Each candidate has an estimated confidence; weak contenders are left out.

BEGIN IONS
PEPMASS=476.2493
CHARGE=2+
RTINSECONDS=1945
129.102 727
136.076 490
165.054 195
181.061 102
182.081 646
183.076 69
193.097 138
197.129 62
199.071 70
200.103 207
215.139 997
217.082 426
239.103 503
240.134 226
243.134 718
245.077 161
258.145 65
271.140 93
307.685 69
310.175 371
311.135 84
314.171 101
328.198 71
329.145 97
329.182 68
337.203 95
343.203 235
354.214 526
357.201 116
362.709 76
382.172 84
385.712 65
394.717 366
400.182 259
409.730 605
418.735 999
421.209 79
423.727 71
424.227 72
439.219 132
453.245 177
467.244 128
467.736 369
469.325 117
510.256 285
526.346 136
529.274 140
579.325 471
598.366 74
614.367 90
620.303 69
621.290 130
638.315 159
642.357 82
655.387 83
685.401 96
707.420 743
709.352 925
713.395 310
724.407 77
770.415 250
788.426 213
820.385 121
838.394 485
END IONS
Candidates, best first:
* DEKRLAGY (prob. 99%)
Modifications: none
Molecular formula: C41H66N12O14
Theoretical neutral mass: 950.4821 Da
Mass error: +2.0 ppm
Explained intensity: 47%
Backbone bonds with an ion: 7 of 7
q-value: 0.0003
Taxon: Homo sapiens
Precursor neutral mass: 950.484 Da
Order not shown by the fragments: none
Labelled peaks:
ion	m/z
y1	182.081
y2	239.103
y5	579.325
y6	707.420
y6 2+	354.214
y7 2+	418.735
b2	245.077
b4	529.274
b5	642.357
b6	713.395
b6 2+	357.201
b7	770.415
b7 2+	385.712
y7-H2O 2+	409.730
a2	217.082
a5	614.367
a6	685.401
precursor-H2O 2+	467.244
precursor-NH3 2+	467.736
int. EK-H2O	240.134
int. EK	258.145
int. KRLA	469.325
imm(Y)	136.076

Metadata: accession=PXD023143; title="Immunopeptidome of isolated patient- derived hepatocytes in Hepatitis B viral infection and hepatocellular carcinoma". The analysed material came from Homo sapiens. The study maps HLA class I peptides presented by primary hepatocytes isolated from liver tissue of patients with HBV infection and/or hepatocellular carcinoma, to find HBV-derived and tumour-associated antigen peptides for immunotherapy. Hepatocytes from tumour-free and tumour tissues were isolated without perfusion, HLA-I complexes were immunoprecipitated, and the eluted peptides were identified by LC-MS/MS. Sample details: extract: HLA-I bound peptides (immunoprecipitation). There was no protease digestion in this experiment. Mass spectrometer: Orbitrap Fusion Lumos. Fragmentation method: HCD.